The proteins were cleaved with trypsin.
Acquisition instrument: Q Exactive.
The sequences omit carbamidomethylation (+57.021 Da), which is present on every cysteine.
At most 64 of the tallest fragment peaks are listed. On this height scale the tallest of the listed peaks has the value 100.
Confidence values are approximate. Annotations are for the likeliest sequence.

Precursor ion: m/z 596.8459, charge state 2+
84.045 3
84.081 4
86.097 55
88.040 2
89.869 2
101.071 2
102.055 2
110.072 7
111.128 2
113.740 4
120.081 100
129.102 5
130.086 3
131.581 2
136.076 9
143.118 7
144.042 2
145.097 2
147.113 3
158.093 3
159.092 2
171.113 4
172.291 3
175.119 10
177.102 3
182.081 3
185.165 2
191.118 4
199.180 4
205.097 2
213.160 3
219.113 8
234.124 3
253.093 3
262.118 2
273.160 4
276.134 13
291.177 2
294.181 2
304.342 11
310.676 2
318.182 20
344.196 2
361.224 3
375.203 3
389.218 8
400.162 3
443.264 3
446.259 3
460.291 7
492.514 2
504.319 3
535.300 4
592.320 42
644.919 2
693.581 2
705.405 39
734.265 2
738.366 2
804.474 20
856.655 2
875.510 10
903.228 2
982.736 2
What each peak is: y1 +R 175.119, y4 +VNF 535.300, y5 +G 592.320, y6 +L 705.405, y7 +V 804.474, y8 +A 875.510, b2 +LG 171.113, b3 +F 318.182, b4 +A 389.218, y1-17 158.093, a2 143.118, a4 361.224, internal GF-28 177.102, internal VL-28 185.165, internal FA-28 191.118, internal GF 205.097, internal VL 213.160, internal FA 219.113, internal NF-28 234.124, internal NF 262.118, internal GFA 276.134, internal GFAV 375.203, immonium L/I 86.097, immonium F 120.081
Putative IDs:
1) LGFAVLGVNFR	0.99
Modifications: none | Chemical formula: C57H89N15O13 | Monoisotopic mass: 1191.6764 Da | Precursor error: +0.7 ppm | Matched intensity: 74% | Bond coverage: 7 of 10